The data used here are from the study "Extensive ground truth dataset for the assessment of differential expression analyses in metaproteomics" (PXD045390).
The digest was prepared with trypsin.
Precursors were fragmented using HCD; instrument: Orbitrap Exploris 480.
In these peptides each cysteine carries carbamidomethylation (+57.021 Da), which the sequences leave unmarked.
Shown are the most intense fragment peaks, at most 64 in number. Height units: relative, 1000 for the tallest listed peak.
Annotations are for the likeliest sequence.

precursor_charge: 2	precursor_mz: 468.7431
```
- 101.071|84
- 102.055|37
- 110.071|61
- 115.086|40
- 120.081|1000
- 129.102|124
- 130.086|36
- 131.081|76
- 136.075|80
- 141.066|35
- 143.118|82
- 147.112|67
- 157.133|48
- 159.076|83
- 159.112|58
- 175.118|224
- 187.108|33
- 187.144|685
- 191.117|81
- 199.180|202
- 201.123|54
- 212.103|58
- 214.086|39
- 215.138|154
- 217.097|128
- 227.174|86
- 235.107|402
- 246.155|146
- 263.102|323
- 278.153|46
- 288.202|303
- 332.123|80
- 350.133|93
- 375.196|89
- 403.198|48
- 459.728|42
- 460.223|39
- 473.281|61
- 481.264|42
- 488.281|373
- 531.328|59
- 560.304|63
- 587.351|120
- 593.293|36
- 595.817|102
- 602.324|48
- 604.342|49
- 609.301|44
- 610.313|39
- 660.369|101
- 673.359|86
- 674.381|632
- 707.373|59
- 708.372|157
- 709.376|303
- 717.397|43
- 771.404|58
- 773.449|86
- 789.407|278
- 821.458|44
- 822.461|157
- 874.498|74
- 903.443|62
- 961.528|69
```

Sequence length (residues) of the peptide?
Number of residues: 8.

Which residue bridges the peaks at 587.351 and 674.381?
The spacing comes out at 87.030. That corresponds to serine (S), residue mass 87.032.

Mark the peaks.
175.118: y1, 246.155: y2, 375.196: y3, 488.281: y4, 587.351: y5, 674.381: y6, 789.407: y7, 263.102: b2, 350.133: b3, 771.404: y7-H2O, 332.123: b3-H2O, 235.107: a2, 159.112: internal SV-CO, 187.108: internal SV, 102.055: Imm-E, 120.081: Imm-F

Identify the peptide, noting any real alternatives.
  FDSVLEAR 99%
Another precursor seems to contribute: TLASASTLEKDLR, charge 3, m/z 468.93; its peaks: 215.138: b2, 288.202: y2, 660.369: y5, 773.449: y6, 874.498: y7, 961.528: y8